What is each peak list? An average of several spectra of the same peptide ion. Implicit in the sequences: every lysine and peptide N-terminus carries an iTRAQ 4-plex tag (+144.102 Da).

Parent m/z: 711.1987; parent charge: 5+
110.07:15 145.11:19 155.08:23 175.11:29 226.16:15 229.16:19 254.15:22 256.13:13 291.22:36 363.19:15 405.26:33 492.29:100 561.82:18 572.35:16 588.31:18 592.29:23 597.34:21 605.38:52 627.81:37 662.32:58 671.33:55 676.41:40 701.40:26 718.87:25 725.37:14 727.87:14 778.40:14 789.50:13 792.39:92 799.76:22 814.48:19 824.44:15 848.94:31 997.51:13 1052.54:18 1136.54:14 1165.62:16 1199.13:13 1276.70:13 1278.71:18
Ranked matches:
1. NEISHVSTGGGASLELLEGKELPGVLALSNK, 0.99
Modified residues: only the fixed ones | Chemical formula: C147[13C]9H263N40[15N]3O50 | Calculated mass: 3550.9572 Da | Intensity explained: 75% | Organism: Plasmodium falciparum | Residues the ladder does not order: N1-S4, S7-G11, L17-E21, L22-V25
Peaks accounted for:
110.07 15 immonium H
145.11 19 whole tag
155.08 23 int PG
175.11 29 ?
226.16 15 ?
229.16 19 ?
254.15 22 int PGV
256.13 13 ?
291.22 36 y1
363.19 15 b5^2
405.26 33 y2
492.29 100 y3
561.82 18 ?
572.35 16 int LEGK
588.31 18 b4
592.29 23 b11^2
597.34 21 ?
605.38 52 y4
627.81 37 b12^2
662.32 58 b13-18^2
671.33 55 b13^2
676.41 40 y5
701.40 26 ?
718.87 25 b14-18^2
725.37 14 b5
727.87 14 b14^2
778.40 14 ?
789.50 13 y6
792.39 92 b15^2
799.76 22 b21^3
814.48 19 ?
824.44 15 b6
848.94 31 b16^2
997.51 13 ?
1052.54 18 ?
1136.54 14 ?
1165.62 16 ?
1199.13 13 b21^2
1276.70 13 ?
1278.71 18 ?

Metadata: Species: Plasmodium falciparum. Method used for fragmentation: HCD.